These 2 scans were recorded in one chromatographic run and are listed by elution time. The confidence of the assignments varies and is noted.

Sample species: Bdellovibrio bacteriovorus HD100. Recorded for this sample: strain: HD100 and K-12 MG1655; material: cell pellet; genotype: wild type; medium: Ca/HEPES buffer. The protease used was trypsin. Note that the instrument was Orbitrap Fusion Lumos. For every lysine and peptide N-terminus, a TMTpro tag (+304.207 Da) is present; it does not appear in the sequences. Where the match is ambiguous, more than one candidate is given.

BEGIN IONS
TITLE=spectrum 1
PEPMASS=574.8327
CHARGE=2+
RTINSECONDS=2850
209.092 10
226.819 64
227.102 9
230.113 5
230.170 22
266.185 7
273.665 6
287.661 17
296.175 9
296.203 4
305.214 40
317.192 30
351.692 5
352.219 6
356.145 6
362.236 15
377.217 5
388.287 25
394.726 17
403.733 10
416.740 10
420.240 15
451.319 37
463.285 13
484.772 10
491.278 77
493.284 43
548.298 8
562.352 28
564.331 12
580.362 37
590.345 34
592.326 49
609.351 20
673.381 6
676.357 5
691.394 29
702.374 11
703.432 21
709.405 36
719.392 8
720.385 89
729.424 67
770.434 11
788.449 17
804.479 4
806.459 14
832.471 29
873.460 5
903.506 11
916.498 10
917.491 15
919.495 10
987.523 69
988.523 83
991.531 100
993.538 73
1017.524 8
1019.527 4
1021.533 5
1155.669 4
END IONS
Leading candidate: DAVLEAAR 75%; else none of these 25%
Precursor neutral mass: 1147.651 Da
Fragment matches:
317.192 → y(3)
729.424 → y(7)
420.240 → b(1)
491.278 → b(2)
590.345 → b(3)
703.432 → b(4)
832.471 → b(5)
903.506 → b(6)
463.285 → a(2)
562.352 → a(3)
804.479 → a(5)
305.214 → tag ion

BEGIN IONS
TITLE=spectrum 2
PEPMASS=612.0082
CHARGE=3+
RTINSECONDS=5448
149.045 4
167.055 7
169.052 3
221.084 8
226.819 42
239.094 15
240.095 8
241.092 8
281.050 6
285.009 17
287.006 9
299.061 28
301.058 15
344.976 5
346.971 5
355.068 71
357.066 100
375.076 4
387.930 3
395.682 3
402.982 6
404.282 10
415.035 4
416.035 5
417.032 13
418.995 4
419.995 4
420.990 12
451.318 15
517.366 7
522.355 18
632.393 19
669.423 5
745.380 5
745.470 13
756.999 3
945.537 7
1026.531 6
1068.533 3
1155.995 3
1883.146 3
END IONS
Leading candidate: unassigned
Precursor neutral mass: 1833.003 Da